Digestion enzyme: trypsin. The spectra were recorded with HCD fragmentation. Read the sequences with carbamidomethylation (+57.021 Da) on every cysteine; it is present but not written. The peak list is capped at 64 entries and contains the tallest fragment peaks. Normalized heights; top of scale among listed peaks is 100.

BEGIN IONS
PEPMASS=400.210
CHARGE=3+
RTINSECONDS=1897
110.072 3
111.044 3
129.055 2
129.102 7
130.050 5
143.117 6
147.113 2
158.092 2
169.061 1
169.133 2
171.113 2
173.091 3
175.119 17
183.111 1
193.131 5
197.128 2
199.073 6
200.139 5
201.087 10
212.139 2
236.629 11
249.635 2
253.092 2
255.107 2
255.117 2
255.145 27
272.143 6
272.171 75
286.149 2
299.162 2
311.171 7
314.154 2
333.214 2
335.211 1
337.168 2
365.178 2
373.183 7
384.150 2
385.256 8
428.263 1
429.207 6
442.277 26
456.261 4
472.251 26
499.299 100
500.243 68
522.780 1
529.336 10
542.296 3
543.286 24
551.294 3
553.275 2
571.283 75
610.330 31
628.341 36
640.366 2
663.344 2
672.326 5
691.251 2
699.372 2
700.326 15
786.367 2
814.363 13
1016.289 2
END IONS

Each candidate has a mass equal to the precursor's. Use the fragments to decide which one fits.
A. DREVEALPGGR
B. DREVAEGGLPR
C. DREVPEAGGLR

(B)
In terms of matched b and y ions, the counts are 6 for A, 14 for B and 4 for C.

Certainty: high, 99%
Ion assignments: 143.12 VA-CO internal; 158.09 y_1-NH3; 171.11 VA internal; 173.09 AE-CO internal; 175.12 y_1; 193.13 y_3(2+); 201.09 AE internal; 255.11 b_2-NH3; 255.15 y_2-NH3; 272.17 y_2; 286.15 b_5(2+); 373.18 a_3; 384.15 b_3-NH3; 385.26 y_3; 442.28 y_4; 472.25 a_4; 499.30 y_5; 500.24 b_4; 542.30 y_10(2+); 543.29 a_5; 553.28 b_5-H2O; 571.28 b_5; 610.33 y_6-H2O; 628.34 y_6; 672.33 a_6; 699.37 y_7; 700.33 b_6; 814.36 b_8